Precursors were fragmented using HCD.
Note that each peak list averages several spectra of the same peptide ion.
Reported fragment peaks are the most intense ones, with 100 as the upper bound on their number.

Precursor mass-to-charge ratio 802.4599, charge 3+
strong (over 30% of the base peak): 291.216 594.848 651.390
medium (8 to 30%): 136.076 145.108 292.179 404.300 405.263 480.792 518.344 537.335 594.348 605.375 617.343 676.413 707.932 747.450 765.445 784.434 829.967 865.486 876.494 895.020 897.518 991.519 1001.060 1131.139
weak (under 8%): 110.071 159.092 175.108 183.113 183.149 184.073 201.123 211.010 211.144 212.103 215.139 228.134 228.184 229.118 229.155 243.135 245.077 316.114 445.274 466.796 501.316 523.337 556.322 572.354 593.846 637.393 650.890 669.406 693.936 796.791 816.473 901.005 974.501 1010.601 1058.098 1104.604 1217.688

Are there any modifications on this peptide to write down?
Yes, namely an iTRAQ 4-plex tag on the N-terminus, an iTRAQ 4-plex tag on K5 and an iTRAQ 4-plex tag on K18.

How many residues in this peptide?
A total of 18 residues.

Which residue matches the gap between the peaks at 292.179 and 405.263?
The spacing comes out at 113.084. That corresponds to leucine or isoleucine (L/I), residue mass 113.084.

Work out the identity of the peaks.
y1 +K(itraq4) (291.216), y2 +L (404.300), y3 +N (518.344), y4 +S (605.375), y5 +A (676.413), y6 +A (747.450), y7 +E (876.494), y8 +D (991.519), y9 +I (1104.604), y10 +L (1217.688), y14(2+) (895.020), y16(2+) +PD (1001.060), b1 +(itraq4)-F (292.179), b2 +L (405.263), b4 +PD (617.343), b5(2+) +K(itraq4) (445.274), b6(2+) +A (480.792), b7(2+) +I (537.335), b8(2+) +D (594.848), b9(2+) +L (651.390), b10(2+) +I (707.932), b11(2+) +D (765.445), b12(2+) +E (829.967), b13(2+) +A (865.486), b14(2+) +A (901.005), y3-NH3 (501.316), y8-NH3 (974.501), p-NH3(3+) (796.791), internal LP-CO (183.149), internal ID-CO (201.123), internal LP (211.144), internal NL (228.134), internal ID (229.118), internal DE (245.077), internal DEA (316.114), internal PDK(itraq4)A (556.322), internal DK(itraq4)AI (572.354), internal PDK(itraq4)AI (669.406), internal PDK(itraq4)AID (784.434), intact tag (145.108)

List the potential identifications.
(itraq4)-FLPDK(itraq4)AIDLIDEAASNLK(itraq4)
P(correct): 0.99

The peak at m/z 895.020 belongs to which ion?
The identity of the m/z 895.020 peak is y14(2+): the last 14 residues (KAIDLIDEAASNLK), charge 2+.

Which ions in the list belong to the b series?
b1, b2, b4, b5, b6, b7, b8, b9, b10, b11, b12, b13 and b14.